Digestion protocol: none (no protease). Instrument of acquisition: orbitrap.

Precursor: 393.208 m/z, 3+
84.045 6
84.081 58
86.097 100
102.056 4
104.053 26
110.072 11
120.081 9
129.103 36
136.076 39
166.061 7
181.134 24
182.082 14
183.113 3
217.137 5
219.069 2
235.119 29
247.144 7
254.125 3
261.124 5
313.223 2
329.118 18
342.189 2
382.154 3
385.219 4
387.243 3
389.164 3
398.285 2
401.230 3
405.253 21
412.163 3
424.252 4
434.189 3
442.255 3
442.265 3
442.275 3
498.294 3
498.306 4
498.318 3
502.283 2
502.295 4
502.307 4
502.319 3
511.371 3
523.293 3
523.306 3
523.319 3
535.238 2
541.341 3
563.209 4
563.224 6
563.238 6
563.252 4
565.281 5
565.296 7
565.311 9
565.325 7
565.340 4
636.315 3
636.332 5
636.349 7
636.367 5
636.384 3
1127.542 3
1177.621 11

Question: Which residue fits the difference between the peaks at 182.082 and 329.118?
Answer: The difference is 147.036, which corresponds to methionine (M) with oxidation, residue mass 147.035.

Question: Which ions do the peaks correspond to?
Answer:
m/z 86.097: immonium L/I
m/z 84.081: immonium K-NH3
m/z 136.076: immonium Y
m/z 235.119: int(PH)
m/z 104.053: immonium M
m/z 405.253: b3
m/z 329.118: y2
m/z 182.082: y1
m/z 110.072: immonium H
m/z 563.224: y4
m/z 261.124: int(YP)
m/z 502.307: b4
m/z 382.154: int(PHM[Oxidation])
m/z 387.243: b3-H2O

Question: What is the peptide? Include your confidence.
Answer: KIYPLPHM[Oxidation]Y - 99%
Likely interfering peptide: KALEVANRLY (3+, m/z 392.90): b3 313.223, b4 442.265, y4 565.311, y5 636.349